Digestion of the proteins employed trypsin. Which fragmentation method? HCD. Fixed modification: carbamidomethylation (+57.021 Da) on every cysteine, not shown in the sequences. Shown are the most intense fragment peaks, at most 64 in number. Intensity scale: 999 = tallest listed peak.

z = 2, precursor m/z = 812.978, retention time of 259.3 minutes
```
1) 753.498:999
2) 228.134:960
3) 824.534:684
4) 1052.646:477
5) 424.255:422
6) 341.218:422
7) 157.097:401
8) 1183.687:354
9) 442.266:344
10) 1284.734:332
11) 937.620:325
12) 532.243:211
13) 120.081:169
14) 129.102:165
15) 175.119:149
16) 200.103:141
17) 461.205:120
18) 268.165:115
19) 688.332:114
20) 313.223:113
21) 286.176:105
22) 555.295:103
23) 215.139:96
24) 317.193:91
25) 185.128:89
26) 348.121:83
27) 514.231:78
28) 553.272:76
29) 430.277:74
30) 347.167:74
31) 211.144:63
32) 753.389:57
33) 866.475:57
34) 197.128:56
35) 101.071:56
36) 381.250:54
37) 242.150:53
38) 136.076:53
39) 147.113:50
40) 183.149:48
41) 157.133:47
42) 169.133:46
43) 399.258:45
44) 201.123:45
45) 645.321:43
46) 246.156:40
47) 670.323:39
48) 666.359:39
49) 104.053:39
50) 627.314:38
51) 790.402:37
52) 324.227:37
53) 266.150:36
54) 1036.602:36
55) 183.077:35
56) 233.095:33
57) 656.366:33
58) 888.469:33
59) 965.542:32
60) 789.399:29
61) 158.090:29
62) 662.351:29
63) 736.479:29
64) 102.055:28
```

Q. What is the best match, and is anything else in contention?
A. (carb)-LALTMDLAPLLLAAR - 99%

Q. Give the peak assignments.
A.
imm M: 104.05
a1: 129.10
b1: 157.10
internal AL-CO: 157.13
y1-NH3: 158.09
y1: 175.12
internal PL-CO: 183.15
internal AL: 185.13
internal LT-H2O: 197.13
internal PL: 211.14
internal LT: 215.14
b2: 228.13
internal TM: 233.10
y2: 246.16
internal ALT-H2O: 268.17
internal ALT: 286.18
a3: 313.22
y3: 317.19
internal PLL: 324.23
b3: 341.22
internal TMD: 348.12
b4-H2O: 424.26
y4: 430.28
b4: 442.27
internal LTMD: 461.21
b5-H2O: 555.30
b6-H2O: 670.32
b6: 688.33
y7: 753.50
y8: 824.53
y9: 937.62
y10: 1052.65
y11: 1183.69
y12: 1284.73

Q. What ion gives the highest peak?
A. The signal at m/z 753.498 corresponds to y7, namely the last 7 residues (PLLLAAR), charge 1+.

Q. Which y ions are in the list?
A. y1, y2, y3, y4, y7, y8, y9, y10, y11 and y12.

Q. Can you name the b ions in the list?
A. b1, b2, b3, b4 and b6.

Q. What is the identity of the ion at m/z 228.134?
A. Peak at m/z 228.134, assigned b2: the first 2 residues (LA), charge 1+.